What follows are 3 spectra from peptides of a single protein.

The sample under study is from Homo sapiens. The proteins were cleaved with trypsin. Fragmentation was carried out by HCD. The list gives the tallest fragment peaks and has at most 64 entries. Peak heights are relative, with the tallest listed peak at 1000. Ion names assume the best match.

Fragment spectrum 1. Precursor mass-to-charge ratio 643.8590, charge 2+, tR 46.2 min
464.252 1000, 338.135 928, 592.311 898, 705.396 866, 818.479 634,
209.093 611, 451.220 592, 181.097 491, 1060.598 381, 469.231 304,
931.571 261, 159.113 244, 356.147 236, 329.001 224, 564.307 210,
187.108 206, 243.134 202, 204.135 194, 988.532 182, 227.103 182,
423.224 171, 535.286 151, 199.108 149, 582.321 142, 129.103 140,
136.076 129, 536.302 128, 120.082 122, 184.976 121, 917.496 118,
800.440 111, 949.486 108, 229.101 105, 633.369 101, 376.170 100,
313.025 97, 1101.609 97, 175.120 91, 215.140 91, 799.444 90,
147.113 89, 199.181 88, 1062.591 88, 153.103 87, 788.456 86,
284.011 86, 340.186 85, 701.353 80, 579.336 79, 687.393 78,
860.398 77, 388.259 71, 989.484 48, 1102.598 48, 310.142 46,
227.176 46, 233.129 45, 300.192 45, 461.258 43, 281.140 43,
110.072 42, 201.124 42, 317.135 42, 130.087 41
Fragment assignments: 129.103: y1-H2O, 130.087: y1-NH3, 136.076: immonium Y, 147.113: y1, 187.108: y2-NH3, 199.108: a2, 199.181: int. LL-CO, 204.135: y2, 209.093: b2-H2O, 215.140: int. EL-CO, 227.103: b2, 227.176: int. LL, 243.134: int. EL, 338.135: b3-H2O, 340.186: int. PEL, 356.147: b3, 451.220: b4-H2O, 464.252: y4, 469.231: b4, 535.286: y5, 564.307: b5-H2O, 579.336: y11 2+, 582.321: b5, 592.311: y6, 705.396: y7, 818.479: y8, 931.571: y9, 1060.598: y10
Potential peptides:
* [Acetyl]-SPELLLGAPYGK | 90%

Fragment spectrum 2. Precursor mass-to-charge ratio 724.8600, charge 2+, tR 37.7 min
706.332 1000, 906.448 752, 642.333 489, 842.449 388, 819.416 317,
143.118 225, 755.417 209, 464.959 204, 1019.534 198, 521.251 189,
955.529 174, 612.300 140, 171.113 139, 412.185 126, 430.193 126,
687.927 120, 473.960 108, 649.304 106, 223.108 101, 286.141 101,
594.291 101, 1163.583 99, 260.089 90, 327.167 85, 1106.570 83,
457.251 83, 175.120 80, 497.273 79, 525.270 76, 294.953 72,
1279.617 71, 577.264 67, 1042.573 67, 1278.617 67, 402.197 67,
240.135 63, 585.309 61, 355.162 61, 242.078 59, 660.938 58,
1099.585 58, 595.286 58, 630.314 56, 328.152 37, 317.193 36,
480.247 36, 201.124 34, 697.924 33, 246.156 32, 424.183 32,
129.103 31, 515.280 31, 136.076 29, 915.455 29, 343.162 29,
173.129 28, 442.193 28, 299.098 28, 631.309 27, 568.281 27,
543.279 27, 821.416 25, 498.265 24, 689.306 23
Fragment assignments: 143.118: a2, 171.113: b2, 173.129: int. SL-CO, 175.120: y1, 201.124: int. SL, 242.078: int. DGS-H2O, 246.156: y2, 260.089: int. DGS, 286.141: b3, 317.193: y3, 343.162: b4, 402.197: a5, 412.185: b5-H2O, 430.193: b5, 457.251: y5-CH4SO, 515.280: a6, 521.251: y5, 525.270: b6-H2O, 543.279: b6, 585.309: y6-CH4SO, 612.300: b7-H2O, 630.314: b7, 642.333: y7-CH4SO, 649.304: y6, 689.306: y7-NH3, 706.332: y7, 755.417: y8-CH4SO, 819.416: y8, 842.449: y9-CH4SO, 906.448: y9, 955.529: y10-CH4SO, 1019.534: y10, 1042.573: y11-CH4SO, 1099.585: y12-CH4SO, 1106.570: y11, 1163.583: y12, 1278.617: y13, 1279.617: y13 isotope
Potential peptides:
* GLDGSLSIGQGM[Oxidation]AAR | 99%

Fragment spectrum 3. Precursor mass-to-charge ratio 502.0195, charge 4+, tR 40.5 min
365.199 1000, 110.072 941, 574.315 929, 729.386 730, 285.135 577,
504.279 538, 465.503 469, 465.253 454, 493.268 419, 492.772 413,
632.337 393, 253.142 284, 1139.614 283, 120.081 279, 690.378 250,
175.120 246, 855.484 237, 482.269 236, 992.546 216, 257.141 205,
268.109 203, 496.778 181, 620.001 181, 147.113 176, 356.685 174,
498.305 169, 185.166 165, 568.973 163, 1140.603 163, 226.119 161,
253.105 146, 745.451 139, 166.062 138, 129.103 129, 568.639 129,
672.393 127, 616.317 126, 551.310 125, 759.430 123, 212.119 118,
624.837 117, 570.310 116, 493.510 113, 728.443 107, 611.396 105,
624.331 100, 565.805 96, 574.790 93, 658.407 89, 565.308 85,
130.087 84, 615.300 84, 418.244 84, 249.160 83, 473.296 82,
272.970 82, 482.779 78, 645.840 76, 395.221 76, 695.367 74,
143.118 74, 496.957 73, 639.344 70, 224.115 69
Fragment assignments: 110.072: immonium H, 120.081: immonium F, 175.120: y1, 226.119: int. PQ, 257.141: a2, 285.135: b2, 356.685: y6-NH3 2+, 365.199: y6 2+, 465.253: y16 4+, 465.503: y16 4+ isotope, 504.279: y4, 570.310: b10 2+, 574.315: y15 3+, 616.317: int. PAVNHP, 620.001: y16 3+, 624.331: y11 2+, 624.837: y11 2+ isotope, 632.337: y5, 729.386: y6, 1139.614: b10
Potential peptides:
* FHGLRFPAVNHPQSLER | 99%

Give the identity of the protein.
Cyclin-dependent kinase-like 5 (CDKL5, O76039).

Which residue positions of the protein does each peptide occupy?
SPELLLGAPYGK (179-190), FHGLRFPAVNHPQSLER (244-260), GLDGSLSIGQGMAAR (624-638).

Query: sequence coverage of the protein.
44 of the 960 residues, or 5%.